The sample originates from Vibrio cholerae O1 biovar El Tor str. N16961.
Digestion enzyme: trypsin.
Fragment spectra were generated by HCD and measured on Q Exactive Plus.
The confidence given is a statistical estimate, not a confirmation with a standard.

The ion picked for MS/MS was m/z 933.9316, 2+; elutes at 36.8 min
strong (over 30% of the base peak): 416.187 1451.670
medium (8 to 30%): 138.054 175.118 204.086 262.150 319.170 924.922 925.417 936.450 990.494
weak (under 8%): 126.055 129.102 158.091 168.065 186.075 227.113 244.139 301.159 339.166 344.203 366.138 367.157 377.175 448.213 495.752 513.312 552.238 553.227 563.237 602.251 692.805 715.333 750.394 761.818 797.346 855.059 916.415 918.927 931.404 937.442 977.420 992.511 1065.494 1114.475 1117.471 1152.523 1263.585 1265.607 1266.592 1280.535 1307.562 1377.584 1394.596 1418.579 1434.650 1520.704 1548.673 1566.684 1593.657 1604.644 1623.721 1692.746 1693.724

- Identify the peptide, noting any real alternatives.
  1) SRGN[Deamidated]GELSEGEYNQAVR, near certain

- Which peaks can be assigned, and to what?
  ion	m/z
b4	416.187
y13	1451.670
y1	175.118
prec-NH3++	925.417
y8	936.450
prec-H2O++	924.922
y11	1265.607
y10	1152.523
y6	750.394
b9	931.404
b11	1117.471
b6	602.251
b16	1692.746
b2	244.139
b2-NH3	227.113
y15	1623.721
y14-H2O	1548.673
b7	715.333
b3	301.159
y9	1065.494
b12	1280.535
b14++	761.818
y1-NH3	158.091
b15++	797.346
y13-NH3	1434.650
y14	1566.684
b15	1593.657